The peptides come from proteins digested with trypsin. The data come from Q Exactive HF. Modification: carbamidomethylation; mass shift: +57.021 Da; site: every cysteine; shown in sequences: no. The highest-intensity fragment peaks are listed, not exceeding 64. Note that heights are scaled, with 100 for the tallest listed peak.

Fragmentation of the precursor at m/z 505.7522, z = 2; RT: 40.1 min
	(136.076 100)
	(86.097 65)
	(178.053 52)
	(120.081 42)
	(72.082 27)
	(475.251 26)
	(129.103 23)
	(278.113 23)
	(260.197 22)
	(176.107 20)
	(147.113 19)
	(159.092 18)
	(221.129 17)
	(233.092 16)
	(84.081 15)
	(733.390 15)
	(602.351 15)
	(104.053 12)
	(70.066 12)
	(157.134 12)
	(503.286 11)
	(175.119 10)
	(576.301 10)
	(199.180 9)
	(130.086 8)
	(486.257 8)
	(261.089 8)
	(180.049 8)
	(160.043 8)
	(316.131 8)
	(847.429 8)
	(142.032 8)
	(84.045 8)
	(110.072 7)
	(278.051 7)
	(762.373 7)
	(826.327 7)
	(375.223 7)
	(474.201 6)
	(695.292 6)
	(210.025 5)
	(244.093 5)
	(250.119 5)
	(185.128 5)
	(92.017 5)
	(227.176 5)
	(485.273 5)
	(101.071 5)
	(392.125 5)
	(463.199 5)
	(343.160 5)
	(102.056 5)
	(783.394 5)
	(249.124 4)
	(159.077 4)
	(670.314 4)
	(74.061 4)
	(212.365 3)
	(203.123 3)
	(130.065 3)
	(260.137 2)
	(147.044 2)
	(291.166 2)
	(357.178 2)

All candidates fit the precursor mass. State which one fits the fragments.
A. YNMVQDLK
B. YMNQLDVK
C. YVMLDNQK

A (YNMVQDLK).

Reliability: near certain
Assignments: 147.113 (y1); 260.197 (y2); 375.223 (y3); 503.286 (y4); 602.351 (y5); 733.390 (y6); 847.429 (y7); 278.113 (b2); 129.103 (y1-H2O); 130.086 (y1-NH3); 485.273 (y4-H2O); 486.257 (y4-NH3); 261.089 (b2-NH3); 392.125 (b3-NH3); 250.119 (a2); 244.093 (QD internal); 343.160 (VQD internal); 357.178 (QDL internal); 474.201 (MVQD internal); 72.082 (imm. V); 84.045 (imm. Q-NH3); 84.081 (imm. K-NH3); 86.097 (imm. L/I); 101.071 (imm. Q); 104.053 (imm. M); 136.076 (imm. Y)